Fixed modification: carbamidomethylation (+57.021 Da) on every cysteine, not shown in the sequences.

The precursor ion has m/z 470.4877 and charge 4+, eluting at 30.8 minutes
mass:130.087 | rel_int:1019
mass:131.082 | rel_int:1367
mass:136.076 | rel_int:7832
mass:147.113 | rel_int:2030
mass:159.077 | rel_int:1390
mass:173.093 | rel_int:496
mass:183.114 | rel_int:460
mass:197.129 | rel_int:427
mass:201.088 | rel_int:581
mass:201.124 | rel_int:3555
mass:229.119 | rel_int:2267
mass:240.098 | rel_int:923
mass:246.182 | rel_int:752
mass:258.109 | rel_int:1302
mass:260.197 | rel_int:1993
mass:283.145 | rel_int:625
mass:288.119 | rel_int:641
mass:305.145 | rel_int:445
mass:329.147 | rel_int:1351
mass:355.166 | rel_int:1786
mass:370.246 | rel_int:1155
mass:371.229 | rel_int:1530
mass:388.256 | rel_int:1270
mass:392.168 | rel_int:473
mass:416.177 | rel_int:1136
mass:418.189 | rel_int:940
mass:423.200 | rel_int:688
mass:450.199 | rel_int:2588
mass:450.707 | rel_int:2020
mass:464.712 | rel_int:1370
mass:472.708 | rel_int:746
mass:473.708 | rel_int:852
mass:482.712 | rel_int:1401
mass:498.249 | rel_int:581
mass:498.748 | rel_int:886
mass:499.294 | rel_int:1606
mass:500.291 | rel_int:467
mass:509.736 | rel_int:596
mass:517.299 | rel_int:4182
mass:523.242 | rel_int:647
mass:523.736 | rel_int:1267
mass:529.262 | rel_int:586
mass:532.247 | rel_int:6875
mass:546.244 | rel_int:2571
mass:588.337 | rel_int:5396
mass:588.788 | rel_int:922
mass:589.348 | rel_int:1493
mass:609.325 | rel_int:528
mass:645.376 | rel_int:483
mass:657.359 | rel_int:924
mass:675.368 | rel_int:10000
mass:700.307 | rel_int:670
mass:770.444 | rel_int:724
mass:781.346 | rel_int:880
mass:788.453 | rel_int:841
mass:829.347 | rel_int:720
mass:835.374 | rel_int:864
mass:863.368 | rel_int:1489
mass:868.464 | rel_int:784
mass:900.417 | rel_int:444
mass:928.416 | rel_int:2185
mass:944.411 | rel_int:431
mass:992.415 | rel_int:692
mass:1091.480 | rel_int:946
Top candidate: VEGHKDDFYLSAEQLK
Conf.: 99%
Mods: none
Formula: C84H127N21O28
Calculated monoisotopic mass: 1877.9159 Da
Precursor error: +3.1 ppm
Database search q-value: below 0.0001
Protein match: Ribonuclease R (rnr, A0A6L9JSF0)
Species: Photorhabdus laumondii
Precursor neutral mass: 1877.922 Da
Order not shown by the fragments: V1-E2, G3-H4, K5-D7
Assigned peaks:
y6: 675.37
Imm-Y: 136.08
y5: 588.34
y4: 517.30
a2: 201.12
b9^2: 546.24
b2: 229.12
b8: 928.42
y1: 147.11
y2: 260.20
y4-18: 499.29
y3-17: 371.23
y5 iso1: 589.35
SA internal: 159.08
b8^2: 464.71
SA-28 internal: 131.08
AEQ internal: 329.15
EQ internal: 258.11
y3: 388.26
y3-18: 370.25
SAEQ internal: 416.18
y1-17: 130.09
b9: 1091.48
y6-18: 657.36
EQ-18 internal: 240.10
b7: 781.35
y7: 788.45
y7-18: 770.44
b4: 423.20
SAE internal: 288.12
AE internal: 201.09
AE-28 internal: 173.09
y4-18 iso1: 500.29
a8: 900.42

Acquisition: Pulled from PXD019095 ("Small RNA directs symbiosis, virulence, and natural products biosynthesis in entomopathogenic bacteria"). The sample under study is from Photorhabdus laumondii. Digestion: trypsin. The experiment used Q Exactive as its mass spectrometer.